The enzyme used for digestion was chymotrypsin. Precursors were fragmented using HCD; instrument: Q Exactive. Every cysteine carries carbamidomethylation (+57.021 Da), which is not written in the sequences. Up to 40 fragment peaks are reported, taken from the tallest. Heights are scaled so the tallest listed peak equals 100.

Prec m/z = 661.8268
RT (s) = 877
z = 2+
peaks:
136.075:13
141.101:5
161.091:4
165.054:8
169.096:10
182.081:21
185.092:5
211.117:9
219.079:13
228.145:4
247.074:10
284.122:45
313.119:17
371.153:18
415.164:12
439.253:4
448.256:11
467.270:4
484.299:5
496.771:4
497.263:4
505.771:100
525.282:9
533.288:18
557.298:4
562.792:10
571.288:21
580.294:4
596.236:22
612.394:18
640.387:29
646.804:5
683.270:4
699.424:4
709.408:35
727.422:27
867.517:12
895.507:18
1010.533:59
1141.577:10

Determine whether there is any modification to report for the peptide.
No, none.

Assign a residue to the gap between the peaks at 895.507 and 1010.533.
The gap equals 115.026 and corresponds to aspartate (D), which has a residue mass of 115.027.

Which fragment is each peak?
| m/z | ion |
|---|---|
| 136.08 | immonium Y |
| 141.10 | internal PA-CO |
| 169.10 | internal PA |
| 182.08 | y1 |
| 185.09 | internal SP |
| 211.12 | b2-NH3 |
| 219.08 | internal DM-CO |
| 228.15 | b2 |
| 247.07 | internal DM |
| 284.12 | internal PAD |
| 313.12 | y2 |
| 371.15 | internal SPAD |
| 415.16 | internal PADM |
| 439.25 | b9-H2O^2 |
| 448.26 | b9^2 |
| 467.27 | b4-NH3 |
| 484.30 | b4 |
| 496.77 | b10-H2O^2 |
| 497.26 | b10-NH3^2 |
| 505.77 | b10^2 |
| 571.29 | b11^2 |
| 596.24 | y5 |
| 612.39 | a6 |
| 640.39 | b6 |
| 683.27 | y6 |
| 699.42 | a7 |
| 709.41 | b7-H2O |
| 727.42 | b7 |
| 867.52 | a9 |
| 895.51 | b9 |
| 1010.53 | b10 |
| 1141.58 | b11 |

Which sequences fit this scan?
- ARKQGVSPADMY	0.99

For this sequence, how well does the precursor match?
Calculated m/z: 661.8297; error: -4.4 ppm.

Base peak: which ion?
You are looking at b10^2 at m/z 505.771, which corresponds to the first 10 residues (ARKQGVSPAD), charge 2+.

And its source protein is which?
ADAMTS-like protein 2 (Adamtsl2, Q7TSK7), residues 561 to 572.